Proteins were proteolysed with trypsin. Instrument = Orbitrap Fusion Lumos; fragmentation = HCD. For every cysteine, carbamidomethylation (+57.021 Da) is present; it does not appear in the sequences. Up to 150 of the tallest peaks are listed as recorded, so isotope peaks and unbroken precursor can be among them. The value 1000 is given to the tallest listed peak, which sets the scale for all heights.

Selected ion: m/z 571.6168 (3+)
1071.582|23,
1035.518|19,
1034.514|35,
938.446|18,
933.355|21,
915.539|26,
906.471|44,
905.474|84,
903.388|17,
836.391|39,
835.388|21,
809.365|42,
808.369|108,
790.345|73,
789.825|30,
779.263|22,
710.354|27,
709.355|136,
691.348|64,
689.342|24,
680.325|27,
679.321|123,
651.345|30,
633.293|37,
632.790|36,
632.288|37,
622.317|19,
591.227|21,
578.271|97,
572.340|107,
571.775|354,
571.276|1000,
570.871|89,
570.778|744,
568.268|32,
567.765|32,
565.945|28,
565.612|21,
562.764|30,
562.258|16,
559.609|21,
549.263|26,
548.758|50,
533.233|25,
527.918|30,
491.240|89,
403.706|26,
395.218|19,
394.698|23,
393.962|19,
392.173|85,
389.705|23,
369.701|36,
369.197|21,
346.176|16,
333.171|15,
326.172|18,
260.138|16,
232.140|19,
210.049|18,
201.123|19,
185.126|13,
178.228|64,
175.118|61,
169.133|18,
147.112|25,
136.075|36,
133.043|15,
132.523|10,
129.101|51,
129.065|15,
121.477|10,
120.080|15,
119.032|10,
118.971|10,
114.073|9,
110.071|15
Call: LPGPQESPVETSVCGR (firm, 99%)
Mods: only the fixed ones
Molecular formula: C71H117N21O26S
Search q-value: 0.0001
Precursor neutral mass: 1711.829 Da
Residues whose order the peaks leave open: L1-E6, P8-V9
Peaks accounted for: 133.043 = immonium C(cam), 175.118 = y1, 232.140 = y2, 326.172 = int. PVE, 392.173 = y3, 491.240 = y4, 565.612 = p-18^3, 565.945 = p-17^3, 578.271 = y5, 622.317 = b6, 679.321 = y6, 680.325 = y6+i, 691.348 = b7-18, 709.355 = b7, 710.354 = b7+i, 790.345 = y7-18, 808.369 = y7, 905.474 = b9, 906.471 = b9+i, 1034.514 = b10, 1035.518 = b10+i